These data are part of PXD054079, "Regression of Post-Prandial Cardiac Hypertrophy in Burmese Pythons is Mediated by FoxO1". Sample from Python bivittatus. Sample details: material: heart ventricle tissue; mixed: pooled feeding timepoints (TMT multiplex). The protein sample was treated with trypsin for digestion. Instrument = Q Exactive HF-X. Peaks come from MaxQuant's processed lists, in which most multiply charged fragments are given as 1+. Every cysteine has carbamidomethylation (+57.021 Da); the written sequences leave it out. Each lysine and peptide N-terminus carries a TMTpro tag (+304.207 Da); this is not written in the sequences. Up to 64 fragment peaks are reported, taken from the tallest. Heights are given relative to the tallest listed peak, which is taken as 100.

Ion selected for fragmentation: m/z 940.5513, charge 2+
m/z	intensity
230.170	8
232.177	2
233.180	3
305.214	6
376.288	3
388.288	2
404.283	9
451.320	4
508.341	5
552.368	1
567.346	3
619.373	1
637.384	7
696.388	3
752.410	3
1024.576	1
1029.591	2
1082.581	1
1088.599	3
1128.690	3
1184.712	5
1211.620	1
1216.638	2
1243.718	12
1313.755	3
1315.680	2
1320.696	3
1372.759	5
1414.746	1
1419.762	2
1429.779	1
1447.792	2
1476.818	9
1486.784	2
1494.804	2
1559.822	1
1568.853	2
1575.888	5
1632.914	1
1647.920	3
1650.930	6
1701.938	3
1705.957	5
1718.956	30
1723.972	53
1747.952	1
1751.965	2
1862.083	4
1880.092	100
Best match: VYEKDEGK, probability 99%
Modified residues: only the fixed ones
Elemental formula: C66[13C]21H141N13[15N]6O25
Theoretical neutral mass: 1879.0873 Da
Precursor mass error: +0.4 ppm
Cleavages seen: 7 of 7
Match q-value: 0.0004
Source protein: Glyoxalase domain-containing protein 4 (GLOD4, A0A9F2WKH8)
Precursor neutral mass: 1879.088 Da
Residues the ladder does not order: none
Ions assigned: 451.320 -> y1; 508.341 -> y2; 637.384 -> y3; 752.410 -> y4; 1184.712 -> y5; 1313.755 -> y6; 1476.818 -> y7; 404.283 -> b1; 567.346 -> b2; 696.388 -> b3; 1128.690 -> b4; 1243.718 -> b5; 1372.759 -> b6; 1429.779 -> b7; 619.373 -> y3-H2O; 376.288 -> a1; 1880.092 -> precursor; 305.214 -> cleaved tag